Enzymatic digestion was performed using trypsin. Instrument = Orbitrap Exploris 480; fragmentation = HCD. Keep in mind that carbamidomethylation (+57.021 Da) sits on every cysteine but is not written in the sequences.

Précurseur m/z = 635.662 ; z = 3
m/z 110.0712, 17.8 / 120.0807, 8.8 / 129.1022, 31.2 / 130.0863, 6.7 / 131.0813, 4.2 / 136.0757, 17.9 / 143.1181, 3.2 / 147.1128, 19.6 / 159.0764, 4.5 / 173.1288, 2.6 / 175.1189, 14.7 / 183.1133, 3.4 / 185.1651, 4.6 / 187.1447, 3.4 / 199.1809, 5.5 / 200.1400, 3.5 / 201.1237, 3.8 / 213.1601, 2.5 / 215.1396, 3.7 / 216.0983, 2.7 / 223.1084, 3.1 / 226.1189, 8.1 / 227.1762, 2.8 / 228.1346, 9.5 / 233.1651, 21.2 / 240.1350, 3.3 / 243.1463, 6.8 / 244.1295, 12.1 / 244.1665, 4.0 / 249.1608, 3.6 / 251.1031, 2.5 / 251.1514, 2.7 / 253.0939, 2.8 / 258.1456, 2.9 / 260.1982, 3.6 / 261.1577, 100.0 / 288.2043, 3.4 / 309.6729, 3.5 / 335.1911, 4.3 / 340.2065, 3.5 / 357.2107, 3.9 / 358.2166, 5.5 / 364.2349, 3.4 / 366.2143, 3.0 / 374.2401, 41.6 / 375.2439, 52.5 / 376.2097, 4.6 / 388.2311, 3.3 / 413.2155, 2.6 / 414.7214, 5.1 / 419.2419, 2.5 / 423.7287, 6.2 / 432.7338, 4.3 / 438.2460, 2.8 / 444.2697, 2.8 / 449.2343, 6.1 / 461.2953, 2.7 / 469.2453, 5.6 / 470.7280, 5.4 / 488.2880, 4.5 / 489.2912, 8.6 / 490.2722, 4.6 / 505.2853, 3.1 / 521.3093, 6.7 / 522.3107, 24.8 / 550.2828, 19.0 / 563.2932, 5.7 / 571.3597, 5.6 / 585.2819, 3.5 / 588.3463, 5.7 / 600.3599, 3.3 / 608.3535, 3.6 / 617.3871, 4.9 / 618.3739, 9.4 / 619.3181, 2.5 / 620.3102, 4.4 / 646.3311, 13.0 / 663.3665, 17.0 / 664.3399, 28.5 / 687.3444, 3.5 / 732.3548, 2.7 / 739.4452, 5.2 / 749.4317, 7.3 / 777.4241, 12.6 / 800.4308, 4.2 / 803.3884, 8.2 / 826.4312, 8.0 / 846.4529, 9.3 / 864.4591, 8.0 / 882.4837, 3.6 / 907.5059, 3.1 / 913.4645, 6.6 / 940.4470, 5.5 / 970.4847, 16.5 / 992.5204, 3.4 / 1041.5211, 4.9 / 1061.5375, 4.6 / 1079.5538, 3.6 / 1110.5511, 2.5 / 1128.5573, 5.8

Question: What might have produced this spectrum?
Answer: RVYSGTLSAGSYITNSTK - 99%

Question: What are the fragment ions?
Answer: b2-NH3^2 = 120.0807, y1-H2O = 129.1022, y1-NH3 = 130.0863, imm Y = 136.0757, y1 = 147.1128, internal-SAG = 216.0983, y3 = 335.1911, b3 = 419.2419, b8-H2O^2 = 423.7287, b8^2 = 432.7338, y4 = 449.2343, y5 = 550.2828, b5 = 563.2932, b6-H2O = 646.3311, y6 = 663.3665, b6 = 664.3399, a7 = 749.4317, b7 = 777.4241, y7 = 826.4312, b8-H2O = 846.4529, b8 = 864.4591, y8 = 913.4645, y9 = 970.4847, b10 = 992.5204, y10 = 1041.5211, b11-H2O = 1061.5375, b11 = 1079.5538, y11-H2O = 1110.5511, y11 = 1128.5573

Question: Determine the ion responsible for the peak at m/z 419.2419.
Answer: m/z 419.2419 is assigned as b3, that is, the first 3 residues (RVY), charge 1+.

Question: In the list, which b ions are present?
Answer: b3, b5, b6, b7, b8, b10 and b11.

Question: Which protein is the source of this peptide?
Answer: Elongation factor G (fusA, A0A857DG05), residues 328 to 345.

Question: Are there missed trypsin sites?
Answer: The sequence shows 1: after R1.